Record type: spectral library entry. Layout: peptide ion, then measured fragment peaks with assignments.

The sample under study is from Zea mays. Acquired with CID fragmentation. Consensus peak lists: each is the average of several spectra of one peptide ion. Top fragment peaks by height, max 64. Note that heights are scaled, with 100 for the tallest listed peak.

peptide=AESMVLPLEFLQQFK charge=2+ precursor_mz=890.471
231.111 7% = int MV; 288.113 12% = b3; 318.140 9% = int SMV; 401.142 10% = b4-H2O; 413.213 7%; 419.154 15% = b4; 422.236 8% = y3; 424.210 4%
473.199 6%; 482.258 5%; 490.225 19% = a5; 500.209 11% = b5-H2O; 518.219 57% = b5; 532.236 11%; 550.294 11% = y4; 555.299 9%
575.312 15% = y9^2+; 586.275 7%; 603.305 13% = a6; 613.292 19% = b6-H2O; 615.291 6%; 631.302 44% = b6; 631.846 12% = y10^2+; 663.372 8% = y5
675.327 5%; 728.371 5% = b7; 790.424 4% = y13^2+; 810.455 7% = y6; 811.437 7%; 841.436 5% = b8; 939.484 9% = y7; 970.480 6% = b9
1052.573 3% = y8; 1149.616 100% = y9; 1262.703 26% = y10
Assignment confidence: confident

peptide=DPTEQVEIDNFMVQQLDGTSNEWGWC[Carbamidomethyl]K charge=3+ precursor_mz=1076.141
307.138 38% = y2; 485.227 18% = int QQLD; 493.215 33% = y3; 550.235 100% = y4; 571.226 24% = b5; 644.778 34%; 670.292 46% = b6; 710.296 36%
736.313 65% = y5; 759.831 41%; 790.831 24% = y13^2+; 799.336 35% = b7; 823.860 16%; 854.859 30% = y14^2+; 865.354 22% = y6; 887.888 52%
904.895 16%; 912.417 52% = b8; 944.430 57%; 979.397 28% = y7; 1001.943 14%; 1027.441 14% = b9; 1030.453 12%; 1064.782 20%
1066.424 46% = y8; 1070.124 34% = prec-H2O^3+; 1080.974 16%; 1141.488 16% = b10; 1167.477 16% = y9; 1224.495 35% = y10; 1246.035 19%; 1288.554 21% = b11
1339.530 44% = y11; 1340.075 13%; 1419.588 11% = b12; 1420.594 13% = b12 isotope; 1518.662 15% = b13
Assignment confidence: confident

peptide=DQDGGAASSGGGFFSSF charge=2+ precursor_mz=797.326
253.116 14% = y2; 340.146 9% = y3; 405.207 12%; 487.213 11% = y4; 544.191 18% = b6; 559.312 17%; 596.847 73%; 598.207 11% = b7-NH3
600.313 14%; 615.226 19% = b7; 625.290 7%; 651.270 8%; 660.273 15%; 672.394 9%; 681.827 6%; 699.382 14%
702.258 18% = b8; 709.809 14%; 711.302 10%; 713.412 29%; 720.098 25%; 720.349 37%; 720.599 36%; 727.337 9%
745.115 8%; 759.839 9%; 788.338 11%; 789.940 44%; 798.939 22%; 799.054 10%; 799.397 8%; 805.338 9% = y8
821.423 13%; 876.466 20%; 885.500 19%; 892.378 13% = y9; 908.447 14%; 909.110 11%; 959.794 52%; 960.130 100%
960.356 15% = b12; 960.462 81%; 960.797 60%; 975.536 10%; 979.404 17% = y10; 993.144 13%; 1082.006 10%; 1082.505 20%
1095.640 12%; 1107.425 17% = b13; 1192.685 27%; 1254.501 10% = b14
Assignment confidence: confident

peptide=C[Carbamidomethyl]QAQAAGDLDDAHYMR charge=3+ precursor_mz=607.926
289.087 35% = b2; 473.270 15%; 475.269 22%; 568.239 24% = y9^2+; 596.236 21%; 596.748 45% = y10^2+; 598.310 47%; 598.806 68%
606.276 47% = y4; 632.266 62% = y11^2+; 667.783 51% = y12^2+; 677.308 58% = y5; 715.404 26%; 722.805 37% = y13-H2O^2+; 723.302 52% = y13-NH3^2+; 767.332 25% = y14^2+
790.428 17%; 792.322 40% = y6; 802.297 15% = b8; 827.425 13%; 844.447 35%; 866.336 17%; 907.359 100% = y7; 948.536 26%
949.539 32%; 957.523 82%; 979.519 18%; 1077.564 23%; 1192.494 35% = y10; 1263.541 20% = y11
Assignment confidence: confident

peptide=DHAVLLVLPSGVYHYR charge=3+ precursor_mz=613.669
253.089 11% = b2; 324.124 16% = b3; 423.192 19% = b4; 489.736 42% = y8^2+; 508.283 8% = a5; 536.274 53% = b5; 543.318 29%; 638.296 27% = y4
644.363 23%; 649.358 93% = b6; 652.320 15%; 720.433 11% = a7; 736.355 27%; 746.393 17%; 748.424 72% = b7; 791.429 19%
794.388 23% = y6; 840.487 12%; 845.462 15%; 849.430 11%; 861.505 14% = b8; 868.465 9%; 881.412 38% = y7; 892.479 30%
911.521 13%; 960.454 6% = y8-H2O; 961.445 10% = y8-NH3; 978.466 100% = y8; 992.529 10%; 1080.535 10%; 1091.559 9%; 1152.497 16%
Assignment confidence: confident